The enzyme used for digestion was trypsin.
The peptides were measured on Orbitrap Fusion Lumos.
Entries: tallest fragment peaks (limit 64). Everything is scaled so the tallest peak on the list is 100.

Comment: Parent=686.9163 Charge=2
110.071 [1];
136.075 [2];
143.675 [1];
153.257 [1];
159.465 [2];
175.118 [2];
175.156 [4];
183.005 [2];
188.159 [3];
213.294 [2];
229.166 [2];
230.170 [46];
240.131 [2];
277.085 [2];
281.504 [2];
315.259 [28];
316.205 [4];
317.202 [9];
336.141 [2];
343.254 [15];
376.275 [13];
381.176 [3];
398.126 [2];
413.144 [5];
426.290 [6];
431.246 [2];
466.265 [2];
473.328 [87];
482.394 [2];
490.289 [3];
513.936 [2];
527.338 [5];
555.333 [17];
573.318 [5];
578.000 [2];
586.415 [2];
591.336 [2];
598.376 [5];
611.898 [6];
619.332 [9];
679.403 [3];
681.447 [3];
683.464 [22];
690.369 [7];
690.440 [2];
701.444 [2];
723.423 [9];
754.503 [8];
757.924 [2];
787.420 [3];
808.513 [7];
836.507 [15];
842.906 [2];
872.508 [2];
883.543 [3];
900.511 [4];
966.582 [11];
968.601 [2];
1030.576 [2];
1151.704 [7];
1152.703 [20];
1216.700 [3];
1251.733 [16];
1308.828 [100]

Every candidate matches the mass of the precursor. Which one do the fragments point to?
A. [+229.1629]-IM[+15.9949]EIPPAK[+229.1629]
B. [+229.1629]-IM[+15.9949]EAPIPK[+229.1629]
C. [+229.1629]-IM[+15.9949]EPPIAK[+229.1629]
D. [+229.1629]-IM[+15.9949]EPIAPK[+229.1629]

Choice B ([+229.1629]-IM[+15.9949]EAPIPK[+229.1629]). Number of matched b and y ions: 7 for A, 13 for B, 7 for C and 9 for D.

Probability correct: 99%
What each peak is: 376.275 is y1, 473.328 is y2, 586.415 is y3, 683.464 is y4, 754.503 is y5, 883.543 is y6, 1030.576 is y7, 343.254 is b1, 490.289 is b2, 619.332 is b3, 690.369 is b4, 787.420 is b5, 900.511 is b6, 966.582 is y7-CH4SO, 426.290 is b2-CH4SO, 555.333 is b3-CH4SO, 723.423 is b5-CH4SO, 836.507 is b6-CH4SO, 315.259 is a1, 591.336 is a3, 872.508 is a6, 230.170 is cleaved tag